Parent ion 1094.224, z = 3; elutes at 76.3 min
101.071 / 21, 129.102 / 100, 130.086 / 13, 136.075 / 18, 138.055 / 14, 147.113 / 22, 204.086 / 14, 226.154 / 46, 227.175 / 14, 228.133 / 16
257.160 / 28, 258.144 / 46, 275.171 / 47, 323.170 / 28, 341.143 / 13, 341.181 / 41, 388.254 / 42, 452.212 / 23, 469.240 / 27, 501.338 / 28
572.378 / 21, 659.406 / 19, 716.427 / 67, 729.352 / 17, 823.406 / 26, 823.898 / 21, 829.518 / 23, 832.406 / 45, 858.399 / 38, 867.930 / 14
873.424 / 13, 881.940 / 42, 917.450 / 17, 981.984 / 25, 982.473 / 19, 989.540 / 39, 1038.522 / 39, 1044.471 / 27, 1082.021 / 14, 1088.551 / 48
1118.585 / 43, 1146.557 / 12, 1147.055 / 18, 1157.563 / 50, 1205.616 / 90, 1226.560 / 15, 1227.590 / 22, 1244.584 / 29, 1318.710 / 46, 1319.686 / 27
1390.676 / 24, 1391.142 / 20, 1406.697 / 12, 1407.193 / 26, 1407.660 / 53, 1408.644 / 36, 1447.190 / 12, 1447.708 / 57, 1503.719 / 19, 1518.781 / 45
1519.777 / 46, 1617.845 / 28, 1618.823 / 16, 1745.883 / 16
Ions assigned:
129.102 → y1-H2O
1205.616 → y11
716.427 → y7
1407.660 → b11
1157.563 → b9
1088.551 → parent-NH3(3+)
275.171 → y2
1519.777 → y14+i
1318.710 → y12
258.144 → y2-NH3
226.154 → b2
832.406 → b13(2+)
1518.781 → y14
1118.585 → y10
388.254 → y3
881.940 → b14(2+)
341.181 → b3
1038.522 → b17(2+)
989.540 → y9
858.399 → b7
1244.584 → b10
257.160 → y2-H2O
1617.845 → y15
323.170 → b3-H2O
501.338 → y4
469.240 → b4
1044.471 → b8
823.406 → b13-H2O(2+)
1407.193 → y24(2+)+i
981.984 → b16(2+)
1390.676 → b24(2+)
829.518 → y8
452.212 → b4-NH3
147.113 → y1
1227.590 → b10-NH3
101.071 → immonium Q
823.898 → b13-NH3(2+)
572.378 → y5
659.406 → y6
1147.055 → b19(2+)+i
136.075 → immonium Y
729.352 → b6
917.450 → b15(2+)
228.133 → int. QV
1745.883 → y16
1226.560 → b20(2+)
227.175 → int. LI
1082.021 → b18(2+)
873.424 → b14-NH3(2+)
341.143 → int. PDQ
130.086 → y1-NH3
1406.697 → y24(2+)
1447.190 → b25(2+)
1146.557 → b19(2+)
Peptide matches:
  KPDQPYEWLSYKQVAELSEC[Carbamidomethyl]IGSALIQK: 99%
PTMs: carbamidomethylation on C20
Share of listed intensity explained: 88%
Cleavages seen: 25 of 27
Protein match: Long-chain-fatty-acid--CoA ligase 1 (ACSL1, P33121)
Residues: 113-140
Measured neutral mass: 3279.650 Da

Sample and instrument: This one is from Homo sapiens. Sample conditions: material: ejaculated spermatozoa. Digest: trypsin. Peptide fragmentation: HCD.